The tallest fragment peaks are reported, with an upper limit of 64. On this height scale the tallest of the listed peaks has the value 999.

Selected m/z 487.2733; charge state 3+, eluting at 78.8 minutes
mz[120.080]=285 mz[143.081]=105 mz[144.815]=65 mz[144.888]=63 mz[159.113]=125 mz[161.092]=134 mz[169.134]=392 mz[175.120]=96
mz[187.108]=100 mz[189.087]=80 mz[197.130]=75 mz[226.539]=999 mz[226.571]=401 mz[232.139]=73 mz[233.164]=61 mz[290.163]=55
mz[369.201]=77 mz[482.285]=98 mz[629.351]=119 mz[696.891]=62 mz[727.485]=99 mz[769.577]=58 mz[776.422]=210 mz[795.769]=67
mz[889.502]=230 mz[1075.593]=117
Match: STPVSVLFFLHGR (99%)
Calculated monoisotopic mass: 1458.7983 Da; Precursor error: -0.2 ppm; Matched intensity: 36%; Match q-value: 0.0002; From protein: Alpha/beta-hydrolase (FOMPIDRAFT_1135699, S8EVL3); Position in protein: 29-41; Residues the ladder does not order: S1-T2, P3-V4, S5-V6
Peak identities:
- 120.080: F immonium
- 161.092: a2
- 175.120: y1
- 189.087: b2
- 232.139: y2
- 369.201: y3
- 482.285: y4
- 629.351: y5
- 776.422: y6
- 889.502: y7
- 1075.593: y9

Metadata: The sample is from Fomitopsis pinicola. The digesting enzyme was trypsin. The experiment used Orbitrap Exploris 480 as its mass spectrometer.